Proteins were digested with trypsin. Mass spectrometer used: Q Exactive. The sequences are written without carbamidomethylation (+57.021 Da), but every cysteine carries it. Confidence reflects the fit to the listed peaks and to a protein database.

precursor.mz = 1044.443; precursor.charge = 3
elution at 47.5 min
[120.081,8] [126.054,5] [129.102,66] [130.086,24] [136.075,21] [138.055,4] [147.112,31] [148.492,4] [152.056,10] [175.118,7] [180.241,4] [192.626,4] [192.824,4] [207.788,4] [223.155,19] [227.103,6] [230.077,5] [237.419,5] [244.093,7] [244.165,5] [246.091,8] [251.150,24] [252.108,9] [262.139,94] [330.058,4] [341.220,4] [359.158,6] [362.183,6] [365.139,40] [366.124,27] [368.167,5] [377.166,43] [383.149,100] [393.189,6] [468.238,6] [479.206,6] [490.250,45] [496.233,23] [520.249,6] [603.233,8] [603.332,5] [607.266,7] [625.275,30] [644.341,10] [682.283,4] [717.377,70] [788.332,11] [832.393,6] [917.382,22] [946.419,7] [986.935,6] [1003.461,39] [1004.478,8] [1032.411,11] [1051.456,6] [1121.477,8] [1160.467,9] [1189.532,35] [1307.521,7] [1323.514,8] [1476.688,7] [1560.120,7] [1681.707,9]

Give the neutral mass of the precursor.
Taking the proton mass 1.00728 off the m/z and then multiplying by 3 gives 3130.307 Da.

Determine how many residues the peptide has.
Its length is 27 residues.

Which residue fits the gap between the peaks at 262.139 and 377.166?
Gap: 115.027 | Match: aspartate (D) | Residue mass: 115.027

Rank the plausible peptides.
MNHLEYEDQYKDDNFGEGNDGGILDDK (secure)

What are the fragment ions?
120.081 F immonium, 129.102 y1-H2O, 130.086 y1-NH3, 136.075 Y immonium, 147.112 y1, 223.155 internal HL-CO, 230.077 internal DN, 244.093 internal DQ, 246.091 b2, 251.150 internal HL, 252.108 internal NH, 262.139 y2, 341.220 internal GGIL, 359.158 y3-H2O, 365.139 b3-H2O, 366.124 b3-NH3, 377.166 y3, 383.149 b3, 468.238 a4, 479.206 b4-NH3, 490.250 y4, 496.233 b4, 603.332 y5, 607.266 b5-H2O, 625.275 b5, 717.377 y7, 788.332 b6, 917.382 b7, 1003.461 y10, 1032.411 b8, 1160.467 b9, 1189.532 y12

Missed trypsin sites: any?
Missed sites: 1, after K11.

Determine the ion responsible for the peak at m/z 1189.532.
m/z 1189.532 is identified as y12, representing the last 12 residues (GEGNDGGILDDK), charge 1+.

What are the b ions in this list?
b2, b3, b4, b5, b6, b7, b8 and b9.